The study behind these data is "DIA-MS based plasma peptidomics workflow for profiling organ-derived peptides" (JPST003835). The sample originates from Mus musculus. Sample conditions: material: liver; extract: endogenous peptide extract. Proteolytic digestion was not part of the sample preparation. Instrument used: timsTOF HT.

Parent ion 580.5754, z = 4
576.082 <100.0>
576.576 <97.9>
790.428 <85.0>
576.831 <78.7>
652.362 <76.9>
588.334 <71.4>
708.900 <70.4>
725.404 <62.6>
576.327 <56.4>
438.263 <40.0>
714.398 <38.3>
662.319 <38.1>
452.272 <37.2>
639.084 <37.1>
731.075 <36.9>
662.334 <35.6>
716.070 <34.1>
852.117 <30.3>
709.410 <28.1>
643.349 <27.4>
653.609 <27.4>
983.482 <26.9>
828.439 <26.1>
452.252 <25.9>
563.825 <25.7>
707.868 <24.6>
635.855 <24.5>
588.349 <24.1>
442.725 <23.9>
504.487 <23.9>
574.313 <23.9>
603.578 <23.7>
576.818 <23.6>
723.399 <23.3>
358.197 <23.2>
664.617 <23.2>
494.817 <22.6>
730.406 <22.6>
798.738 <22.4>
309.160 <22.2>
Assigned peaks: b8++ (452.252), b10-H2O++ (563.825), precursor-H2O++++ (576.082), precursor-NH3++++ (576.327), precursor-NH3++++ 13C (576.576), precursor-NH3++++ 13C2 (576.831), y10++ (588.334), y11-H2O++ (643.349), y11++ (652.362), b6+ (662.319), y12++ (708.900), y6+ (714.398), b13-H2O++ (730.406), b7+ (790.428)
Rank 1: GYRLGDKILQVSFKTNKSHK
Assignment confidence: 90%
Other candidates: none
Modified residues: none | Formula: C104H171N31O29 | Monoisotopic mass: 2318.2859 Da | Intensity explained: 52% | Cleavages seen: 6 of 19 | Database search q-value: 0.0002 | From protein: ELAV-like protein 1 (Elavl1, P70372) | Stretches of unproven order: G1-D6, V11-K14, T15-K20